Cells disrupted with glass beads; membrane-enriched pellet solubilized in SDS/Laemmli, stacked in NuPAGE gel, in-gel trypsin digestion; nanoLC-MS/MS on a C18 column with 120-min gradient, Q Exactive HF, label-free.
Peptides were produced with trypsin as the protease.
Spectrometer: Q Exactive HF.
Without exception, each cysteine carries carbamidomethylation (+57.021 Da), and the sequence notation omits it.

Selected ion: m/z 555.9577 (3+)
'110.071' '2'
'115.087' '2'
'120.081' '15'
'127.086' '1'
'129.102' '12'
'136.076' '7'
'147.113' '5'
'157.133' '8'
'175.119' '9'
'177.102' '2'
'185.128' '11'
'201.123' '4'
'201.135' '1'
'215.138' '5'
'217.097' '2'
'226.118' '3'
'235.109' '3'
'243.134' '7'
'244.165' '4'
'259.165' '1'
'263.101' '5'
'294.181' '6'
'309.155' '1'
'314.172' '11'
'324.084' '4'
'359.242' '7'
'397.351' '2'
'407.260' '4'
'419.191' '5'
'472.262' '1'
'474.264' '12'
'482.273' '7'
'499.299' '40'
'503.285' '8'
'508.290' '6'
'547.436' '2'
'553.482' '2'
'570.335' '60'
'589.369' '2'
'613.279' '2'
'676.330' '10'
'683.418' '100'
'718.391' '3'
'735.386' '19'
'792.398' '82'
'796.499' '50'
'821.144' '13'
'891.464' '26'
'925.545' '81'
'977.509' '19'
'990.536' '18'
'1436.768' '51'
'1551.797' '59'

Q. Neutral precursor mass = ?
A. 1664.851 Da, which is the difference m/z − 1.00728 multiplied by 3.

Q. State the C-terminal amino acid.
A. That is arginine (R).

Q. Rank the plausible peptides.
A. AAFEKEVVGGGFDALR - 99%

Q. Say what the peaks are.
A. 792.398 = y8, 891.464 = y9, 735.386 = y7, 990.536 = y10, 120.081 = F immonium, 474.264 = y4, 676.330 = b6, 175.119 = y1, 359.242 = y3, 419.191 = b4, 115.087 = a2
Likely also present: ALELLAPQVR, 2+, precursor 555.34. Ions: 185.128 = b2, 314.172 = b3, 499.299 = y4, 570.335 = y5, 683.418 = y6, 796.499 = y7, 925.545 = y8